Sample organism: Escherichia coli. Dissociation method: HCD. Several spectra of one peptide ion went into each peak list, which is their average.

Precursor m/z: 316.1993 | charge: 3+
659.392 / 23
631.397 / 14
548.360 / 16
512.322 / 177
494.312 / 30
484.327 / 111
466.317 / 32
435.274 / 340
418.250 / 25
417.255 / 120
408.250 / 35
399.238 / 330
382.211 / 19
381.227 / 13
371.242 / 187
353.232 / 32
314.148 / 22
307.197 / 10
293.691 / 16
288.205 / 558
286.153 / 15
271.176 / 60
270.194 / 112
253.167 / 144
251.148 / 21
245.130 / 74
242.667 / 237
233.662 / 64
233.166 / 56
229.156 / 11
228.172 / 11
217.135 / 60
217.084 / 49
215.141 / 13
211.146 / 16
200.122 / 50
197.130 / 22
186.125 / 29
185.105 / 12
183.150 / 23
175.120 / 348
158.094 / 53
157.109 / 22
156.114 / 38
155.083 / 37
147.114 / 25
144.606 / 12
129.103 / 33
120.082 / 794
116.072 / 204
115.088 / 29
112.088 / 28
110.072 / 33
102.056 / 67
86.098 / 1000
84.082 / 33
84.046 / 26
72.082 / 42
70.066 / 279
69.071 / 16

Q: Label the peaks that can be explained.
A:
- 175.120: y1
- 288.205: y2
- 144.606: y2^2+
- 435.274: y3
- 548.360: y4
- 417.255: y6^2+
- 270.194: b2
- 399.238: b3
- 200.122: b3^2+
- 512.322: b4
- 659.392: b5
- 157.109: y1-H2O
- 158.094: y1-NH3
- 271.176: y2-NH3
- 418.250: y3-NH3
- 408.250: y6-H2O^2+
- 253.167: b2-NH3
- 381.227: b3-H2O
- 382.211: b3-NH3
- 494.312: b4-H2O
- 371.242: a3
- 484.327: a4
- 631.397: a5
- 286.153: internal RE
- 84.046: immonium E-H2O
- 86.098: immonium L/I
- 102.056: immonium E
- 112.088: immonium R-NH3
- 120.082: immonium F

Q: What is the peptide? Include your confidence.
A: LRELFLR
ID confidence: 99%

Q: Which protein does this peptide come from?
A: Glycine--tRNA ligase beta subunit (glyS, P00961), residues 675 to 681.

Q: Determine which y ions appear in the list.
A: y1, y2, y3, y4 and y6.

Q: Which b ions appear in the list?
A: b2, b3, b4 and b5.

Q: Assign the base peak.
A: At m/z 86.098: immonium L/I, corresponding to the immonium ion of leucine or isoleucine.